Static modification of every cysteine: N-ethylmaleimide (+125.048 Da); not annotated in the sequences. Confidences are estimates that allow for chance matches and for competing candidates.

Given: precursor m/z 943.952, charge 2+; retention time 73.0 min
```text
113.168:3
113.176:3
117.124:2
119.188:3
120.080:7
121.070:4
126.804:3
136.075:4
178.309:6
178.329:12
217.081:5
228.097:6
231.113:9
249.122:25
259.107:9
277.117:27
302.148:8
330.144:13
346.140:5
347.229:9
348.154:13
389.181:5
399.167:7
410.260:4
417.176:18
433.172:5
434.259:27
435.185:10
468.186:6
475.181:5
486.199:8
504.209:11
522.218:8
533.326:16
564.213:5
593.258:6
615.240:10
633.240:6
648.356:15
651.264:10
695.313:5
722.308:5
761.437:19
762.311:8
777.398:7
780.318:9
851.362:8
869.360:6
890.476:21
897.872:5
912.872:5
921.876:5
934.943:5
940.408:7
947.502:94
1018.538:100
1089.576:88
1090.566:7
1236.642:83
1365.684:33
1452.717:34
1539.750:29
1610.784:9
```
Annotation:
120.08: imm(F)
217.08: SE internal
249.12: a2+
259.11: b2-H2O+
277.12: b2+
330.14: b3-H2O+
347.23: y3+
348.15: b3+
417.18: b4-H2O+
434.26: y4+
435.19: b4+
504.21: b5-H2O+
522.22: b5+
533.33: y5+
648.36: y6+
651.26: b6+
761.44: y7+
780.32: b7-H2O+
851.36: b8-H2O+
869.36: b8+
890.48: y8+
934.94: p-H2O++
940.41: b9+
947.50: y9+
1018.54: y10+
1089.58: y11+
1236.64: y12+
1365.68: y13+
1452.72: y14+
1539.75: y15+
1610.78: y16+
Plausible peptides:
* EFASSEFAAGELDVSSLK, 99%
Matched intensity: 81% | Backbone bonds with an ion: 14 of 17 | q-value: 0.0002 | Neutral mass: 1885.889 Da | Order taken from the database: E1-F2, S16-K18

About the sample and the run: Organisms in this study: Yarrowia lipolytica and Rhodotorula toruloides. Protein digestion was performed with trypsin. These are HCD spectra.